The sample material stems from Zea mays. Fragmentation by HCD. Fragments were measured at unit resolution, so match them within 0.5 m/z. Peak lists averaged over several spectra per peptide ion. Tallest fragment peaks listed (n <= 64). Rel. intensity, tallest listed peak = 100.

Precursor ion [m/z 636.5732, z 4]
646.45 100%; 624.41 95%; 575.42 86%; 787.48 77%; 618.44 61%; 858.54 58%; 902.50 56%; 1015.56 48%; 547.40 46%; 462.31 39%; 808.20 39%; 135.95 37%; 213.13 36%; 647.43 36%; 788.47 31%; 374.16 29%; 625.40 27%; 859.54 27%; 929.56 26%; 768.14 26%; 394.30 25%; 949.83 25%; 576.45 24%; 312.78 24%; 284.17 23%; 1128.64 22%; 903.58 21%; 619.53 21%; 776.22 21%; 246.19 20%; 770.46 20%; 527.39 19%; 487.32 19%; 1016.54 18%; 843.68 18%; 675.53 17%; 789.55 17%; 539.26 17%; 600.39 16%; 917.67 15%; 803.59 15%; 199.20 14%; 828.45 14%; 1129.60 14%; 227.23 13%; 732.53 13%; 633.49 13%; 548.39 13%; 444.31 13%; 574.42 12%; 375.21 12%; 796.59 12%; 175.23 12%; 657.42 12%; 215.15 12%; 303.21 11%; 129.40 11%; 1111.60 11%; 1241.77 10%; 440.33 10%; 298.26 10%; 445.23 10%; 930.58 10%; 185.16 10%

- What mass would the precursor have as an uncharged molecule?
  Applying (m/z − 1.00728) × 4 yields 2542.264 Da.

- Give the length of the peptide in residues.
  Peptide length = 22 residues.

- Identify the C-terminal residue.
  It is arginine (R).

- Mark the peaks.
  175.23 is y1 +R, 303.21 is y2 +Q, 440.33 is y3 +H, 527.39 is y4 +S, 624.41 is y5 +P, 312.78 is y5++, 787.48 is y6 +Y, 394.30 is y6++, 902.50 is y7 +D, 1015.56 is y8 +L, 1128.64 is y9 +L, 1241.77 is y10 +L, 808.20 is y13++ +PEM(+15.99), 539.26 is y13+++, 843.68 is y14++ +A, 949.83 is y16++ +PD, 633.49 is y16+++, 796.59 is y21+++, 462.31 is b4, 575.42 is b5 +I, 646.45 is b6 +A, 858.54 is b8 +PD, 929.56 is b9 +A, 770.46 is y6-NH3, 1111.60 is y9-NH3, 444.31 is b4-H2O, 547.40 is a5, 618.44 is a6, 576.45 is b5 isotope, 625.40 is y5 isotope, 647.43 is b6 isotope, 788.47 is y6 isotope, 859.54 is b8 isotope, 903.58 is y7 isotope, 930.58 is b9 isotope, 1016.54 is y8 isotope, 1129.60 is y9 isotope

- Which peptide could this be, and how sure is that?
  RAFSIAPDAPEM(+15.99)LLLDYPSHQR (almost certain, 99%)